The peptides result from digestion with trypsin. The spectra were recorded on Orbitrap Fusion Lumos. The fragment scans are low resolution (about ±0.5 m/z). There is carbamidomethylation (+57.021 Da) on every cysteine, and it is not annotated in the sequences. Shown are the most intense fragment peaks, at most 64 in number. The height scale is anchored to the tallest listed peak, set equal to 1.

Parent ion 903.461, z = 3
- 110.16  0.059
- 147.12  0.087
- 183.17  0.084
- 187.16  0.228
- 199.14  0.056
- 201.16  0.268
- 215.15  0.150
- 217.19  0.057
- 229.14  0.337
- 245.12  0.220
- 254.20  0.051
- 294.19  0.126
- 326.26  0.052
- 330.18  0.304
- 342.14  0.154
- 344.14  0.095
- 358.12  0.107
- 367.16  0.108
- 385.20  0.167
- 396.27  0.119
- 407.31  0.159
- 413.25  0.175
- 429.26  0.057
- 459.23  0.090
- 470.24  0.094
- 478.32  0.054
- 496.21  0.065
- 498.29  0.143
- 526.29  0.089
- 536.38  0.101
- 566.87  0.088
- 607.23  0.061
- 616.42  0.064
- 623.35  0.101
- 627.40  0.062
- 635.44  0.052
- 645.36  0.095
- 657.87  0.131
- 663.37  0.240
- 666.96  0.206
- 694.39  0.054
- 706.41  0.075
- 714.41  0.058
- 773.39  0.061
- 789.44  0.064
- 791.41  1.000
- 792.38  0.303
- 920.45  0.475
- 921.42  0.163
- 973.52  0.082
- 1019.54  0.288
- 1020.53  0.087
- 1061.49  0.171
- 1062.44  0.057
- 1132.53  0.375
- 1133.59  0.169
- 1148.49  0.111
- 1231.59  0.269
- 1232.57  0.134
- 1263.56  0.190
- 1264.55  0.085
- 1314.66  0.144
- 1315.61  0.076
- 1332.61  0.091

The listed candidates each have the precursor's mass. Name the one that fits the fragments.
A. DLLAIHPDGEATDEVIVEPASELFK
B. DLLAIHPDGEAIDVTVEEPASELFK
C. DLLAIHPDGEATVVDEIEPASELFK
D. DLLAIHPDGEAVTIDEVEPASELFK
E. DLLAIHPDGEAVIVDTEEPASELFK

Pick D, DLLAIHPDGEAVTIDEVEPASELFK.

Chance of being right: 99%
Peak annotations: 147.12 -> y1+ | 294.19 -> y2+ | 407.31 -> y3+ | 536.38 -> y4+ | 623.35 -> y5+ | 694.39 -> y6+ | 791.41 -> y7+ | 396.27 -> y7++ | 920.45 -> y8+ | 1019.54 -> y9+ | 1263.56 -> y11+ | 229.14 -> b2+ | 342.14 -> b3+ | 413.25 -> b4+ | 526.29 -> b5+ | 663.37 -> b6+ | 1061.49 -> b10+ | 1132.53 -> b11+ | 566.87 -> b11++ | 1231.59 -> b12+ | 616.42 -> b12++ | 1332.61 -> b13+ | 666.96 -> b13++ | 773.39 -> y7-H2O+ | 645.36 -> b6-H2O+ | 607.23 -> b12-H2O++ | 1314.66 -> b13-H2O+ | 657.87 -> b13-H2O++ | 714.41 -> b14-H2O++ | 201.16 -> a2+ | 385.20 -> a4+ | 498.29 -> a5+ | 635.44 -> a6+ | 1148.49 -> y10+ or y21++ | 110.16 -> immonium H | 792.38 -> y7+ iso1 | 921.42 -> y8+ iso1 | 1020.53 -> y9+ iso1 | 1062.44 -> b10+ iso1 | 1133.59 -> b11+ iso1 | 1232.57 -> b12+ iso1 | 1264.55 -> y11+ iso1 | 1315.61 -> b13-H2O+ iso1